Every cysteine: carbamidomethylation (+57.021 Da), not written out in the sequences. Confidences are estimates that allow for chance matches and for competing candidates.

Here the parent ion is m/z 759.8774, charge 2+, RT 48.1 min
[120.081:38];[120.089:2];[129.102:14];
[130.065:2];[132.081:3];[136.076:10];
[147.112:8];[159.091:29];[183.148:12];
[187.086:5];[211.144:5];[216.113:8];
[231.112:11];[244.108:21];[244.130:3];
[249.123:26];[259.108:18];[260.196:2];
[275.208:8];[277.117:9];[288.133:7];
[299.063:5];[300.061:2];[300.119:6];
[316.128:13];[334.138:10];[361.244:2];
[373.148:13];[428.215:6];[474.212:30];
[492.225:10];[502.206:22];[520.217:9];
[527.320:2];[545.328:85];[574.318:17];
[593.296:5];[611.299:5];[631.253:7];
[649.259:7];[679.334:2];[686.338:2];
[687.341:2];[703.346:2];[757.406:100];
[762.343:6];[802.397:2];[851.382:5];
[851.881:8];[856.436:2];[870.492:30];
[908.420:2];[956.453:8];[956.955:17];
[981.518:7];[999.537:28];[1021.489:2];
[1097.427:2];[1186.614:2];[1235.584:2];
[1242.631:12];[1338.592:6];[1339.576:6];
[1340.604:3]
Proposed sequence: EFGWEIPDPSTLK 0.99
Chemical formula: C71H103N15O22; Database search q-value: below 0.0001; Source protein: thioredoxin-disulfide reductase (NADPH) (NEZAVI_LOCUS10906, A0A9P0MR66); Protein's organism: Nezara viridula; Observed mass: 1517.740 Da; Order not fixed by the main ion series: E1-F2, P7-D8, P9-S10
Marked peaks:
m/z 120.081: imm. F
m/z 129.102: y1-H2O
m/z 147.112: y1
m/z 159.091: imm. W
m/z 183.148: internal-IP-CO
m/z 211.144: internal-IP
m/z 216.113: internal-GW-CO
m/z 244.108: internal-GW
m/z 249.123: a2
m/z 259.108: b2-H2O
m/z 260.196: y2
m/z 277.117: b2
m/z 300.119: internal-DPS
m/z 316.128: b3-H2O
m/z 334.138: b3
m/z 361.244: y3
m/z 373.148: internal-GWE
m/z 492.225: a4
m/z 502.206: b4-H2O
m/z 520.217: b4
m/z 527.320: y5-H2O
m/z 545.328: y5
m/z 611.299: internal-PDPSTL
m/z 631.253: b5-H2O
m/z 649.259: b5
m/z 757.406: y7
m/z 762.343: b6
m/z 870.492: y8
m/z 981.518: y9-H2O
m/z 999.537: y9
m/z 1242.631: y11

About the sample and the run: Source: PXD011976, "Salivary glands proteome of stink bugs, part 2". Organism of origin: Nezara viridula. Recorded for this sample: material: salivary glands; sex and stage: mature female; extract: soluble protein extract, trypsin digest. For digestion, trypsin was used. The spectra were recorded on Q Exactive Plus.